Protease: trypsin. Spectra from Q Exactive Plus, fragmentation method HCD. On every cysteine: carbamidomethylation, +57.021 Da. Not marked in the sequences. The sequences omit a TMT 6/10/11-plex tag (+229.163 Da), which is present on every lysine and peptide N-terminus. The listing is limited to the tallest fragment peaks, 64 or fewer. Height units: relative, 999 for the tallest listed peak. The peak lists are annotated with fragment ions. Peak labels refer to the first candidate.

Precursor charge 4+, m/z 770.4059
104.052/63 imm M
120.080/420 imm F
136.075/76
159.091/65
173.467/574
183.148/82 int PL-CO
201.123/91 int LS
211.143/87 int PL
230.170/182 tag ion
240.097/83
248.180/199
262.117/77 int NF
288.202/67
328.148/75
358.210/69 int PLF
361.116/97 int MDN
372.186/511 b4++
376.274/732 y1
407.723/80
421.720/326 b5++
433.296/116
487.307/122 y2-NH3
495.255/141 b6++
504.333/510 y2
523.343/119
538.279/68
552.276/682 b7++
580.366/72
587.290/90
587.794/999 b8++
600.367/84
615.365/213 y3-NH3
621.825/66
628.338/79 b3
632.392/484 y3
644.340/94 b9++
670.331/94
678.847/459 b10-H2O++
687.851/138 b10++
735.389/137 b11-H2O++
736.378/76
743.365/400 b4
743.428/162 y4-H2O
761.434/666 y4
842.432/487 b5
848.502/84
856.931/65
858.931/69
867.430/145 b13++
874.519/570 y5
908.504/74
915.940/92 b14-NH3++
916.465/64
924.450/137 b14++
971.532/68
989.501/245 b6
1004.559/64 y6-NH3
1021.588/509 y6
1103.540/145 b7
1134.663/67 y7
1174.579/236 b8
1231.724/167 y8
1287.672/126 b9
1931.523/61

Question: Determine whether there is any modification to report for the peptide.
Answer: Modifications to report: none.

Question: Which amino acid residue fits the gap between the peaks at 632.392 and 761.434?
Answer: The two peaks differ by 129.042; this matches glutamate (E), residue mass 129.043.

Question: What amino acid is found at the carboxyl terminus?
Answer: Residue: lysine (K).

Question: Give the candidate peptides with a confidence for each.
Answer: HNFDVFNALSLMDNPLFLEQQK
Probability: 99%

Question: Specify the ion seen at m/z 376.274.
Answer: The ion y1 accounts for m/z 376.274: the last residue (K), charge 1+.